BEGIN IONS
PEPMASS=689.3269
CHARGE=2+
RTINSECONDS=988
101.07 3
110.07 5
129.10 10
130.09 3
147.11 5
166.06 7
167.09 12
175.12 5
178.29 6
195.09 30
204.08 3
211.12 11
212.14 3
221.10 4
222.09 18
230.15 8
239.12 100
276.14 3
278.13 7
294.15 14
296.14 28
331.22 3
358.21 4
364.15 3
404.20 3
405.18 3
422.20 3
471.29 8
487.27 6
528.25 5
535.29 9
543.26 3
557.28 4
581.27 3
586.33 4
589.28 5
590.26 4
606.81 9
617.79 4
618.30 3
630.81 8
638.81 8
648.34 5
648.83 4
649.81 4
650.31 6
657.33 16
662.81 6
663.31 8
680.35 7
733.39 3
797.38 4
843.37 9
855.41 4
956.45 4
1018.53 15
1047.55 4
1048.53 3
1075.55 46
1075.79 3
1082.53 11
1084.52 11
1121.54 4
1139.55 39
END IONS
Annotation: 147.11 y1 | 294.15 y2 | 422.20 y3 | 535.29 y4 | 797.38 y6 | 1082.53 y9 | 1139.55 y10 | 638.81 y11++ | 239.12 b2 | 296.14 b3 | 581.27 b6 | 843.37 b8 | 956.45 b9 | 1084.52 b10 | 129.10 y1-H2O | 130.09 y1-NH3 | 230.15 y2-CH4SO | 276.14 y2-H2O | 358.21 y3-CH4SO | 404.20 y3-H2O | 405.18 y3-NH3 | 471.29 y4-CH4SO | 586.33 y5-CH4SO | 733.39 y6-CH4SO | 1018.53 y9-CH4SO | 1075.55 y10-CH4SO | 1121.54 y10-H2O | 606.81 y11-CH4SO++ | 221.10 b2-H2O | 278.13 b3-H2O | 211.12 a2 | 657.33 precursor-CH4SO++ | 167.09 internal-HG-CO | 195.09 internal-HG | 364.15 internal-TFD | 101.07 immonium Q | 110.07 immonium H
Rank 1: THGPSTFDLQM(ox)K [99%]
Modified residues: oxidation on M11 | Molecular formula: C59H92N16O20S | Explained intensity: 77% | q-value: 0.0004 | Neutral mass: 1376.639 Da

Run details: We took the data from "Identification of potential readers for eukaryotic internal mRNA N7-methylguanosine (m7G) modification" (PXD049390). The specimen is from Homo sapiens. The sample: strain: HepG2; material: cell lysate; extract: biotinylated RNA probe streptavidin pull-down; fraction: gel band 03. Proteins were subjected to digestion with trypsin. The mass spectrometer was Orbitrap Fusion Lumos.